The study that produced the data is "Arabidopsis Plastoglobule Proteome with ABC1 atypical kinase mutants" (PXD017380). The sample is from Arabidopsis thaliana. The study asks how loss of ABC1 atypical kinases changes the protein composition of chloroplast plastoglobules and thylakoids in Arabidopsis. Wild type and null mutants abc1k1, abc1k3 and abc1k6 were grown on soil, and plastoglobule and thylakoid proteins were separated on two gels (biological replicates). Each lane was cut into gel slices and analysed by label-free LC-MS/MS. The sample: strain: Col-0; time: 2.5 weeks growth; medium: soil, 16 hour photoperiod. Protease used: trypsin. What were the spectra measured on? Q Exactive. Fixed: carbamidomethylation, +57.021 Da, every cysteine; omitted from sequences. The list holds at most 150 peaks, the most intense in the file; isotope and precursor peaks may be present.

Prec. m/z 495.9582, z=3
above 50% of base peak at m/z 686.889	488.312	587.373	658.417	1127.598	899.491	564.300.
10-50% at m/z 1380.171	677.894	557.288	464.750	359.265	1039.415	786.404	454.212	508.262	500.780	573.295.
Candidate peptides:
1) LKKAEEEAVEIVK, 0.90
Formula: C66H116N16O22 | Monoisotopic mass: 1484.8450 Da | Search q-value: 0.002
Fragment annotation: y3 at 359.265 | y4 at 488.312 | b10(2+) at 564.300 | y5 at 587.373 | y6 at 658.417 | y12-18(2+) at 677.894 | y12(2+) at 686.889 | b8 at 899.491 | b10 at 1127.598